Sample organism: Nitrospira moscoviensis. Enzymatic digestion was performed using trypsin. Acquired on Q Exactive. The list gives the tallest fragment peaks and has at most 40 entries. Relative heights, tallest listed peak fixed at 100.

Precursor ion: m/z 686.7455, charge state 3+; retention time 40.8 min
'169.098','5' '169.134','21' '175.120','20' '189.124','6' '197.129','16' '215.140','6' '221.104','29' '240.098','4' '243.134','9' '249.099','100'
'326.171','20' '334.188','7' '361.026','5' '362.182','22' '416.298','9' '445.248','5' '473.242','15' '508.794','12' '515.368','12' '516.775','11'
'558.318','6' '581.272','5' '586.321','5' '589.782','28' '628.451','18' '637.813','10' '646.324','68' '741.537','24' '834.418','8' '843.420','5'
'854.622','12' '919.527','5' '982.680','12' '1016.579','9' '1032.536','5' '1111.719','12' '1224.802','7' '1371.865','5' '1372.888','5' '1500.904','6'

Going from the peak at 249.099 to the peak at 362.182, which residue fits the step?
Measured gap 113.083 versus residue mass 113.084: a match to leucine or isoleucine (L/I).

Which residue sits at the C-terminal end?
Arginine, written R.

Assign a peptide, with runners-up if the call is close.
1. [-17.0265]-QHIPVEFLEQILLVLKR (99%)

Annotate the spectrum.
169.134 int. PV-CO, 175.120 y1, 197.129 int. PV, 215.140 int. LE-CO, 221.104 a2, 243.134 int. LE, 249.099 b2, 326.171 int. PVE, 334.188 a3, 362.182 b3, 416.298 y3, 473.242 int. PVEF, 515.368 y4, 586.321 int. PVEFL, 628.451 y5, 741.537 y6, 834.418 b7, 854.622 y7, 982.680 y8, 1111.719 y9, 1224.802 y10, 1371.865 y11, 1500.904 y12

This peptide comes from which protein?
Putative HTH-type transcriptional regulator rrf2-like (NITMOv2_3195, A0A0K2GFG9), residues 35 to 51.

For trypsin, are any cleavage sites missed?
1 (after K16).

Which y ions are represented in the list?
y1, y3, y4, y5, y6, y7, y8, y9, y10, y11 and y12.